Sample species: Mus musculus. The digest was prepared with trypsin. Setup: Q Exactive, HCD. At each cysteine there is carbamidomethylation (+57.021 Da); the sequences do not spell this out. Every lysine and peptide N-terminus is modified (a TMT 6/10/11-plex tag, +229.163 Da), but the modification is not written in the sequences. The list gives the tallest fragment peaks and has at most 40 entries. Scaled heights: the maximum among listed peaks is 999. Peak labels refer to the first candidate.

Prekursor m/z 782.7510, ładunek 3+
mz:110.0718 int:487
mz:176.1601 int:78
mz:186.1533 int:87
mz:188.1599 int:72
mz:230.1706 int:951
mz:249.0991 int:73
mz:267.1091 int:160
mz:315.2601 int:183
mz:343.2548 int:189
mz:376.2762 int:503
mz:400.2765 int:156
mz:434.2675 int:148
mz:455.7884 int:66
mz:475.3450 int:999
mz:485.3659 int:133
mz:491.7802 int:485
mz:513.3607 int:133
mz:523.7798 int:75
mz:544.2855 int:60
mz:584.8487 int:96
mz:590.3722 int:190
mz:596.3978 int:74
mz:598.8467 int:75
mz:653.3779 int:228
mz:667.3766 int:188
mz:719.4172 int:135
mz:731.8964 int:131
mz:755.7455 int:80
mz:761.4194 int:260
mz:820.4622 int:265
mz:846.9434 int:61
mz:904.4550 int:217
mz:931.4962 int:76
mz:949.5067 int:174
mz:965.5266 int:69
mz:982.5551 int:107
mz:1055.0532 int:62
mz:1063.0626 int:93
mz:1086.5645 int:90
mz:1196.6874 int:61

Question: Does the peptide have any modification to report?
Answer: Yes, the following: oxidation on M4.

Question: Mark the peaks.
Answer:
376.2762,y_1 +K
475.3450,y_2 +V
590.3722,y_3 +D
719.4172,y_4 +E
820.4622,y_5 +T
949.5067,y_6 +E
1086.5645,y_7 +H
343.2548,b_1 +L
400.2765,b_2 +G
513.3607,b_3 +L
523.7798,b_7^2
931.4962,y_6-H2O
596.3978,b_4-CH4SO
982.5551,b_7-CH4SO
1196.6874,b_9-CH4SO
315.2601,a_1
485.3659,a_3
761.4194,precursor-CH4SO^3
249.0991,int HE-H2O
267.1091,int HE
110.0718,immonium H
230.1706,cleaved tag

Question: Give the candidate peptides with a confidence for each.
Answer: LGLM[+15.9949]RDDTLHETEDVK - 99%

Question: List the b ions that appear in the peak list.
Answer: b1, b2, b3 and b7.

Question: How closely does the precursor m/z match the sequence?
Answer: Calculated m/z: 782.7507; error: +0.4 ppm.

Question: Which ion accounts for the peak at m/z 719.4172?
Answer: The signal at m/z 719.4172 is annotated y_4: the last 4 residues (EDVK), charge 1+.